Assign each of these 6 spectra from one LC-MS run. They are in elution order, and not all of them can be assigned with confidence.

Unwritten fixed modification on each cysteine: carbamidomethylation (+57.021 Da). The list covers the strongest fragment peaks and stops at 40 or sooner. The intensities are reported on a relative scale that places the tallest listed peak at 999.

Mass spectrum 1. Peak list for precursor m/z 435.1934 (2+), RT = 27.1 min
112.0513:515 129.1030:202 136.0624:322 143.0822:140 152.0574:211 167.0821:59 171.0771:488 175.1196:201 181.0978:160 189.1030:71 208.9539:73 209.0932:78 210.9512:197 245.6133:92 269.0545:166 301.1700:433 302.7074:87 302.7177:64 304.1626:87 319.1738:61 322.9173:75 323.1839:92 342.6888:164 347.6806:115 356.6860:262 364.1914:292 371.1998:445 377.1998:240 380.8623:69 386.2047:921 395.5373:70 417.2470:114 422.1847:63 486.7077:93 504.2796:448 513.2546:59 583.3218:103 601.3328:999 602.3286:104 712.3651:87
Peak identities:
m/z 171.0771: b2-H3PO4
m/z 175.1196: y1
m/z 269.0545: b2
m/z 301.1700: y5^2
m/z 304.1626: y2
m/z 342.6888: y6-H3PO4^2
m/z 386.2047: precursor-H3PO4^2
m/z 417.2470: y3
m/z 504.2796: y4
m/z 583.3218: y5-H2O
m/z 601.3328: y5
Peptide: ST[Phospho]PSLER
Match probability: 80%
Alternatives: S[Phospho]TPSLER (confidence 20%)
The doubt is over which residue is modified.
Source protein: IQ motif and SEC7 domain-containing protein 1 (IQSEC1, Q6DN90)

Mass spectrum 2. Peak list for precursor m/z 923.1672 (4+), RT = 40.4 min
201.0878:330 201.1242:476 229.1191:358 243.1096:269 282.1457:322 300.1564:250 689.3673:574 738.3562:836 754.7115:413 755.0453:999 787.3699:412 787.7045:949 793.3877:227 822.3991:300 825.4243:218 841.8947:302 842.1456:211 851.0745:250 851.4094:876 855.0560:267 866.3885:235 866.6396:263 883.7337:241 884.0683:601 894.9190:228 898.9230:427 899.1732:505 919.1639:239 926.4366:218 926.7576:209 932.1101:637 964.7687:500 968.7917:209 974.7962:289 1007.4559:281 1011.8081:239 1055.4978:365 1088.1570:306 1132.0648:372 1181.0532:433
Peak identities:
m/z 201.1242: a2
m/z 229.1191: b2
m/z 282.1457: b3-H2O
m/z 300.1564: b3
m/z 689.3673: y13-H3PO4^2
m/z 738.3562: y13^2
m/z 787.3699: y21^3
m/z 787.7045: y21^3 13C
m/z 793.3877: y14-H2O^2
m/z 825.4243: y16-H3PO4^2
m/z 883.7337: y24^3
m/z 884.0683: y24^3 13C
Peptide: EVAENQQNQSSDPEEEKGSQPPPAAESQS[Phospho]SLRR
Match probability: 20%
Alternatives: EVAENQQNQSSDPEEEKGSQPPPAAESQSS[Phospho]LRR (confidence 20%); EVAENQQNQSSDPEEEKGSQPPPAAES[Phospho]QSSLRR (confidence 20%)
The doubt is over which residue is modified.

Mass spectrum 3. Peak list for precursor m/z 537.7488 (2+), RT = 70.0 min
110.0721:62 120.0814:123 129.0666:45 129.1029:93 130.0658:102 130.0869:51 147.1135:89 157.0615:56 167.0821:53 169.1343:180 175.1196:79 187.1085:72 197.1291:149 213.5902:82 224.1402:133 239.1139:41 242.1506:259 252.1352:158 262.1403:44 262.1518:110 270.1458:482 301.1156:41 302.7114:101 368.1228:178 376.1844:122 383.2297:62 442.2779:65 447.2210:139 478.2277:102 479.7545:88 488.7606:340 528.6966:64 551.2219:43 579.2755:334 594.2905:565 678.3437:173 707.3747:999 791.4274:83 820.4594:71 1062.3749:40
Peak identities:
m/z 120.0814: Imm-F
m/z 129.0666: int. AG
m/z 129.1029: y1-H2O
m/z 130.0869: y1-NH3
m/z 147.1135: y1
m/z 157.0615: b2-H3PO4
m/z 262.1403: y2
m/z 270.1458: b3-H3PO4
m/z 301.1156: int. AGGD
m/z 368.1228: b3
m/z 376.1844: y4
m/z 383.2297: b4-H3PO4
m/z 447.2210: y5
m/z 488.7606: precursor-H3PO4^2
m/z 594.2905: y6
m/z 707.3747: y7
m/z 820.4594: y8
Peptide: SS[Phospho]IIFAGGDK
Match probability: 55%
Alternatives: S[Phospho]SIIFAGGDK (confidence 40%)
The doubt is over which residue is modified.
Source protein: Neuronal growth regulator 1 (NEGR1, Q7Z3B1)

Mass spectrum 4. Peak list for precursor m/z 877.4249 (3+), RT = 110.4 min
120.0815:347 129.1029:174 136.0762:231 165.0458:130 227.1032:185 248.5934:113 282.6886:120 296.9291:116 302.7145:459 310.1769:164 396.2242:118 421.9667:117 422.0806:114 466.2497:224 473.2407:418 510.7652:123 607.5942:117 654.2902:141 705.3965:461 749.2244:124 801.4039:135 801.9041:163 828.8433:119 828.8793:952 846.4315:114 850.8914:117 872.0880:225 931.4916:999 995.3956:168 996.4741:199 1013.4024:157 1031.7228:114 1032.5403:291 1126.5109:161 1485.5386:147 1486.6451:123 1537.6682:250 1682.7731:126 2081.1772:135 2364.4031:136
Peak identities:
m/z 120.0815: Imm-F
m/z 129.1029: y1-H2O
m/z 136.0762: Imm-Y
m/z 310.1769: y2
m/z 396.2242: int. PGAAV
m/z 466.2497: y9^2
m/z 473.2407: int. PFLD
m/z 705.3965: y7
m/z 801.4039: b17-H3PO4^2
m/z 801.9041: b17-H3PO4^2 13C
m/z 931.4916: y9
m/z 995.3956: b11-H2O
m/z 1013.4024: b11
m/z 1032.5403: y10
Peptide: RISGGSGS[Phospho]GSSPFLDLTPEPGAAVYK
Match probability: 15%
Alternatives: RISGGS[Phospho]GSGSSPFLDLTPEPGAAVYK (confidence 15%); RISGGSGSGSS[Phospho]PFLDLTPEPGAAVYK (confidence 10%); RIS[Phospho]GGSGSGSSPFLDLTPEPGAAVYK (confidence 10%)
The doubt is over which residue is modified.

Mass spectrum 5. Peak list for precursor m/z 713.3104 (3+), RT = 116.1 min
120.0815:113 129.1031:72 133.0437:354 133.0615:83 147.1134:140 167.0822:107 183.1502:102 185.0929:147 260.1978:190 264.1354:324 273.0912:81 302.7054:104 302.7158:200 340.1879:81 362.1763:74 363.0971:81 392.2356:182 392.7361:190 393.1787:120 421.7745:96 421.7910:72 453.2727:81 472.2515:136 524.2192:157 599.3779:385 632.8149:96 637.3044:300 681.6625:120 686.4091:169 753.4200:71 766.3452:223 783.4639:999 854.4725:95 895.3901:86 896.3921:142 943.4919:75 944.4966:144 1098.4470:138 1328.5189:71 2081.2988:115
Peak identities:
m/z 129.1031: y1-H2O
m/z 133.0437: Imm-C(cam)
m/z 147.1134: y1
m/z 167.0822: b2-H3PO4
m/z 185.0929: int. PS
m/z 260.1978: y2
m/z 264.1354: b3-H3PO4
m/z 340.1879: int. PLE
m/z 363.0971: int. SDC
m/z 392.2356: y7^2
m/z 393.1787: b4-H3PO4
m/z 453.2727: int. PLEL
m/z 472.2515: y8^2
m/z 524.2192: b5-H3PO4
m/z 599.3779: y5
m/z 637.3044: b6-H3PO4
m/z 686.4091: y6
m/z 766.3452: b7-H3PO4
m/z 783.4639: y7
m/z 895.3901: b8-H3PO4
m/z 943.4919: y8
Peptide: S[Phospho]PPEMLEESDCPSPLELK
Match probability: 99%
Source protein: Dual specificity calcium/calmodulin-dependent 3',5'-cyclic nucleotide phosphodiesterase 1B (PDE1B, Q01064)
Residues whose order the peaks leave open: S1-D10, P14-E16

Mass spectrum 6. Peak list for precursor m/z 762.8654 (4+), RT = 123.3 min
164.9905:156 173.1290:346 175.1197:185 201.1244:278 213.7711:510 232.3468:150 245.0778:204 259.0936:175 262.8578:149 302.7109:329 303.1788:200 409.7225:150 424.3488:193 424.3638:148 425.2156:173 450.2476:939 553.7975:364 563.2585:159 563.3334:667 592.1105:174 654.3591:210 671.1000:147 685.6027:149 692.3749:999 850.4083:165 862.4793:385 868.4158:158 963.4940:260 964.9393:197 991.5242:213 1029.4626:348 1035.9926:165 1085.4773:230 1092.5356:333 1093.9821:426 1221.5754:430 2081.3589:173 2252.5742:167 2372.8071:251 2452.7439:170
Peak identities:
m/z 173.1290: a2
m/z 175.1197: y1
m/z 201.1244: b2
m/z 245.0778: int. DE
m/z 259.0936: int. EE
m/z 303.1788: y2
m/z 425.2156: int. PQAQ
m/z 450.2476: y3
m/z 563.3334: y4
m/z 692.3749: y5
m/z 862.4793: y7
m/z 868.4158: b9-H3PO4
m/z 964.9393: b18^2
m/z 991.5242: y8
m/z 1029.4626: b19^2
m/z 1085.4773: b20-NH3^2
m/z 1093.9821: b20^2
Peptide: SLSSS[Phospho]PQAQPPRPAELSDEEVAELFQR
Match probability: 55%
Alternatives: SLS[Phospho]SSPQAQPPRPAELSDEEVAELFQR (confidence 15%); SLSS[Phospho]SPQAQPPRPAELSDEEVAELFQR (confidence 15%)
The doubt is over which residue is modified.
Source protein: GRIP1-associated protein 1 (GRIPAP1, Q4V328)

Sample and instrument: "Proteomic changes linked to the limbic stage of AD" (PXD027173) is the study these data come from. Organism of origin: Homo sapiens. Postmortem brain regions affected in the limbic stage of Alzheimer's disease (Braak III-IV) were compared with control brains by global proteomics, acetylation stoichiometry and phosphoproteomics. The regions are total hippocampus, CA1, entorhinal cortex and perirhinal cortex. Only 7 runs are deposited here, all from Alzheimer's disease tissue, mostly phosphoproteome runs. Sample conditions: material: brain tissue, perirhinal cortex; clinical group: Alzheimer's disease (Braak stage III-IV); extract: Fe(III)-IMAC phosphopeptide enrichment. Protease: trypsin. MS instrument: Q Exactive HF | fragmentation: HCD.